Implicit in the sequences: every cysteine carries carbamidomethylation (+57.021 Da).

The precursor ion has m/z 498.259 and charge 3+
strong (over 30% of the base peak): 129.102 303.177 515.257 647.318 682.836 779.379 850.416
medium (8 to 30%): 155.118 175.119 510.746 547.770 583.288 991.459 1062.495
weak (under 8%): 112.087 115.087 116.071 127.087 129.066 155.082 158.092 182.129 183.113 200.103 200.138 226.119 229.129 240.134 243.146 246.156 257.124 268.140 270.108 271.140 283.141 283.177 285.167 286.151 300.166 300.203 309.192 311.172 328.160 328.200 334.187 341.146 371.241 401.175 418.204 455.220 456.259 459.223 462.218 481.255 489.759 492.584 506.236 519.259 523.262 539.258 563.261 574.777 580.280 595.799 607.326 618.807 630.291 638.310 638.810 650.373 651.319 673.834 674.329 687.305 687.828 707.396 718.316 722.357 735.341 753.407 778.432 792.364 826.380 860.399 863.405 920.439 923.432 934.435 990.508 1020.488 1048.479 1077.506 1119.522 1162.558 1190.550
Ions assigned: 175.12: y1 | 246.16: y2 | 303.18: y3 | 418.20: y4 | 515.26: y5 | 687.31: y7 | 519.26: y10 2+ | 547.77: y11 2+ | 583.29: y12 2+ | 618.81: y13 2+ | 647.32: y14 2+ | 682.84: y15 2+ | 200.14: b2 | 328.20: b4 | 456.26: b6 | 489.76: b11 2+ | 595.80: b13 2+ | 158.09: y1-NH3 | 229.13: y2-NH3 | 285.17: y3-H2O | 286.15: y3-NH3 | 401.18: y4-NH3 | 826.38: y8-NH3 | 923.43: y9-NH3 | 462.22: y9-NH3 2+ | 1020.49: y10-NH3 | 510.75: y10-NH3 2+ | 1077.51: y11-NH3 | 539.26: y11-NH3 2+ | 574.78: y12-NH3 2+ | 638.31: y14-H2O 2+ | 638.81: y14-NH3 2+ | 673.83: y15-H2O 2+ | 674.33: y15-NH3 2+ | 182.13: b2-H2O | 183.11: b2-NH3 | 240.13: b3-NH3 | 311.17: b4-NH3 | 651.32: b15-NH3 2+ | 300.20: a4 | 492.58: p-NH3 3+ | 127.09: int(GP-CO) | 129.07: int(AG) | 155.08: int(GP) | 200.10: int(AGA) | 226.12: int(AGP) | 257.12: int(GAAG) | 270.11: int(GDP) | 271.14: int(AGAA) | 341.15: int(PDGA) | 523.26: int(PPRGD) | 112.09: immonium R-NH3
Peptide: KAGAAGPPRGDPDGAR, probability 99%
Modified residues: none; Monoisotopic mass: 1491.7542 Da

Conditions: Ion dissociation was performed by HCD. Origin: chemical peptide synthesis.